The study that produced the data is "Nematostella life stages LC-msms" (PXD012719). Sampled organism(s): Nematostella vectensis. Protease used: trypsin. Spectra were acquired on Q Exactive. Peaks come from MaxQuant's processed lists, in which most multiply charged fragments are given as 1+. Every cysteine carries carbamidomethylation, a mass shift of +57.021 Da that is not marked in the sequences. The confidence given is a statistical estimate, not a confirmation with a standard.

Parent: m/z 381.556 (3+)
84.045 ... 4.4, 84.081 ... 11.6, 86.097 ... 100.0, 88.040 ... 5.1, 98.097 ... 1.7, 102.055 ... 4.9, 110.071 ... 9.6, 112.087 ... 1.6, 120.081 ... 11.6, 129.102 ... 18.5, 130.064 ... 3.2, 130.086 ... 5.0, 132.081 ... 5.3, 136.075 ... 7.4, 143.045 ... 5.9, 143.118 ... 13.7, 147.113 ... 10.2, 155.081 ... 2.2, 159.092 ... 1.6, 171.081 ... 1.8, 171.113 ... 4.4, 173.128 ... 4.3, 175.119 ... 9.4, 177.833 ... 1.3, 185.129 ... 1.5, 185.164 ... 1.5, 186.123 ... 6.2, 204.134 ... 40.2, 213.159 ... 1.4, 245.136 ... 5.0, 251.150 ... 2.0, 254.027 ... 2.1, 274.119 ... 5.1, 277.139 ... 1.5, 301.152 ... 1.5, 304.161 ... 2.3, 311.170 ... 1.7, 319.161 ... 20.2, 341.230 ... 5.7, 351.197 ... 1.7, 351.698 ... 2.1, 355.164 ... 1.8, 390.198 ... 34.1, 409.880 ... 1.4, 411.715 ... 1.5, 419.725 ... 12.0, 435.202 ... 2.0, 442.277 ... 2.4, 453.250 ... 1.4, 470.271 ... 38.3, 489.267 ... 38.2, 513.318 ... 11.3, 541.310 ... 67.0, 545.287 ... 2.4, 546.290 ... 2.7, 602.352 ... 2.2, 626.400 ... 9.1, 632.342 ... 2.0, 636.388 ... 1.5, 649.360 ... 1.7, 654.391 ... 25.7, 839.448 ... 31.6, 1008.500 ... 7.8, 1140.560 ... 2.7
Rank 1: RIAEAIVADGK
Confidence: 99%
Mods: none | Formula: C49H87N15O16 | Theoretical neutral mass: 1141.6455 Da | Backbone bonds with an ion: 8 of 10 | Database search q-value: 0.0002 | Protein: Fructose-bisphosphate aldolase (NEMVEDRAFT_v1g244812, A7SF13) | Residues: 15-25 | Order taken from the database: R1-A3
Interpreted peaks: 86.097 is imm(L/I), 541.310 is b5, 204.134 is y2, 470.271 is b4, 489.267 is y5, 390.198 is y4, 654.391 is b6, 319.161 is y3, 129.102 is y1-H2O, 143.118 is internal VA-CO, 84.081 is imm(K-NH3), 513.318 is a5, 147.113 is y1, 626.400 is a6, 186.123 is y2-H2O, 341.230 is b3, 88.040 is imm(D), 130.086 is y1-NH3, 245.136 is y5²⁺, 102.055 is imm(E), 171.113 is internal VA, 84.045 is imm(E-H2O), 442.277 is a4, 602.352 is y6, 112.087 is imm(R-NH3), 185.164 is internal IV-CO, 185.129 is internal IA, 636.388 is b6-H2O, 301.152 is y3-H2O, 213.159 is internal IV, 453.250 is b4-NH3